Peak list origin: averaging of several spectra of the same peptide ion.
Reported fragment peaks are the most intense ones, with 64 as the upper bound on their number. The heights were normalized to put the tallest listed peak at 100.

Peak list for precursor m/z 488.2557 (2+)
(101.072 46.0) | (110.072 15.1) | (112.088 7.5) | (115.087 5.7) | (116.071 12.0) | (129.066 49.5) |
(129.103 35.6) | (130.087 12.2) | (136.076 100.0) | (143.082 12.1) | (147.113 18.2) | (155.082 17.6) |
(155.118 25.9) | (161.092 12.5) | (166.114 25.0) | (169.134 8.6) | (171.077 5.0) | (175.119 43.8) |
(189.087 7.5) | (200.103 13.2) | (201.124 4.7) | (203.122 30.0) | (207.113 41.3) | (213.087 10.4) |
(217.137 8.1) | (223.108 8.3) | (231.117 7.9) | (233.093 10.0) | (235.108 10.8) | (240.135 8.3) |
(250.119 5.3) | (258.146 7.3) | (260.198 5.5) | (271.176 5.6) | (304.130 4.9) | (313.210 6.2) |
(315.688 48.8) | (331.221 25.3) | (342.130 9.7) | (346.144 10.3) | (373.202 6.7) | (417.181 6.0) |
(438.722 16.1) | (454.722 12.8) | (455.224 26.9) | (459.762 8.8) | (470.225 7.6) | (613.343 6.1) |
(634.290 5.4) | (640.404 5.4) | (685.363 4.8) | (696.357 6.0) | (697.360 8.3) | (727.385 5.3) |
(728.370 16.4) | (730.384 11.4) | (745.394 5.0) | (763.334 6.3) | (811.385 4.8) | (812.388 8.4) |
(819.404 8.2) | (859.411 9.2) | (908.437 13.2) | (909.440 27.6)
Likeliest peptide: VMDAIDRR (prob. 99%)
Mods: none | Share of listed intensity explained: 26% | Protein: Probable HTH-type transcriptional regulator YhaJ (yhaJ, P67660) | Position in protein: 14-21 | Order taken from the database: I5-D6
Peak assignments:
(101.072 46.0) [n/a] | (110.072 15.1) [n/a] | (112.088 7.5) [immonium R-NH3] | (115.087 5.7) [n/a] | (116.071 12.0) [n/a] | (129.066 49.5) [n/a] |
(129.103 35.6) [n/a] | (130.087 12.2) [n/a] | (136.076 100.0) [n/a] | (143.082 12.1) [n/a] | (147.113 18.2) [n/a] | (155.082 17.6) [n/a] |
(155.118 25.9) [n/a] | (161.092 12.5) [n/a] | (166.114 25.0) [n/a] | (169.134 8.6) [n/a] | (171.077 5.0) [n/a] | (175.119 43.8) [y1] |
(189.087 7.5) [n/a] | (200.103 13.2) [n/a] | (201.124 4.7) [n/a] | (203.122 30.0) [a2] | (207.113 41.3) [n/a] | (213.087 10.4) [n/a] |
(217.137 8.1) [n/a] | (223.108 8.3) [n/a] | (231.117 7.9) [b2] | (233.093 10.0) [n/a] | (235.108 10.8) [n/a] | (240.135 8.3) [n/a] |
(250.119 5.3) [n/a] | (258.146 7.3) [n/a] | (260.198 5.5) [n/a] | (271.176 5.6) [n/a] | (304.130 4.9) [n/a] | (313.210 6.2) [y2-H2O] |
(315.688 48.8) [y5^2+] | (331.221 25.3) [y2] | (342.130 9.7) [n/a] | (346.144 10.3) [b3] | (373.202 6.7) [y6^2+] | (417.181 6.0) [b4] |
(438.722 16.1) [y7^2+] | (454.722 12.8) [n/a] | (455.224 26.9) [n/a] | (459.762 8.8) [n/a] | (470.225 7.6) [n/a] | (613.343 6.1) [y5-NH3] |
(634.290 5.4) [n/a] | (640.404 5.4) [n/a] | (685.363 4.8) [n/a] | (696.357 6.0) [n/a] | (697.360 8.3) [n/a] | (727.385 5.3) [y6-H2O] |
(728.370 16.4) [y6-NH3] | (730.384 11.4) [n/a] | (745.394 5.0) [y6] | (763.334 6.3) [n/a] | (811.385 4.8) [n/a] | (812.388 8.4) [n/a] |
(819.404 8.2) [n/a] | (859.411 9.2) [y7-NH3] | (908.437 13.2) [n/a] | (909.440 27.6) [n/a]

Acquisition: Sample origin: Escherichia coli. These are HCD spectra.